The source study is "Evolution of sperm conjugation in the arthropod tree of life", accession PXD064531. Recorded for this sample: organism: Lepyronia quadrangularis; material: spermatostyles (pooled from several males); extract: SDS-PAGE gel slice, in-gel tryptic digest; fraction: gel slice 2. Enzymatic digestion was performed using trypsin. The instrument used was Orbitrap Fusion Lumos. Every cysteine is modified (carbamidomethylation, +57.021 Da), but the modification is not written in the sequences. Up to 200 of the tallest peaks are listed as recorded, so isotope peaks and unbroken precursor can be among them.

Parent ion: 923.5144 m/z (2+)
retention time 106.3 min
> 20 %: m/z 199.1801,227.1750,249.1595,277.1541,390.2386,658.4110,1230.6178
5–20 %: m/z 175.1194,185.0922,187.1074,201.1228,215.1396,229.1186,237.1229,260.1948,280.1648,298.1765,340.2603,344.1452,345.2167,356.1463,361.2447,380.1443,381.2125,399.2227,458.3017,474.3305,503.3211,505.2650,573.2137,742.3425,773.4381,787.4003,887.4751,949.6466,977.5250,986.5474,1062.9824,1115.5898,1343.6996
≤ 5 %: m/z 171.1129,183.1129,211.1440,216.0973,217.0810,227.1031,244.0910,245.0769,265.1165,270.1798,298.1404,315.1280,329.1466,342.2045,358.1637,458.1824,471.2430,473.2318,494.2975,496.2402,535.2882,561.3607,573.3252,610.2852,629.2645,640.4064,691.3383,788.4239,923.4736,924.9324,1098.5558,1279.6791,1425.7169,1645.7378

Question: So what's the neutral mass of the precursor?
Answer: Multiplying (m/z − 1.00728) by 2 gives a neutral mass of 1845.014 Da.

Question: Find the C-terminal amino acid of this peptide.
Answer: Residue: lysine (K).

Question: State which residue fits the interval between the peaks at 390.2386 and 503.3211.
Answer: The two peaks differ by 113.0825; this matches leucine or isoleucine (L/I), residue mass 113.0841.

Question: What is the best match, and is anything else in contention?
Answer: LLYLLDEVNDPSITLK (prob. 0.99)

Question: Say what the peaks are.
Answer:
y2: 260.1948
y3: 361.2447
y4: 474.3305
y5: 561.3607
y6: 658.4110
y7: 773.4381
y8: 887.4751
y9: 986.5474
y10: 1115.5898
y11: 1230.6178
y12: 1343.6996
b2: 227.1750
b3: 390.2386
b4: 503.3211
y6-H2O: 640.4064
y10-NH3: 1098.5558
a2: 199.1801
int(SI-H2O): 183.1129
int(PS): 185.0922
int(SI): 201.1228
int(IT): 215.1396
int(DE-CO): 217.0810
int(LD): 229.1186
int(DE): 245.0769
int(LY-CO): 249.1595
int(LY): 277.1541
int(PSI-H2O): 280.1648
int(PSI): 298.1765
int(VND): 329.1466
int(DEV): 344.1452
int(PSIT): 399.2227
int(LLDE): 471.2430
int(YLLD): 505.2650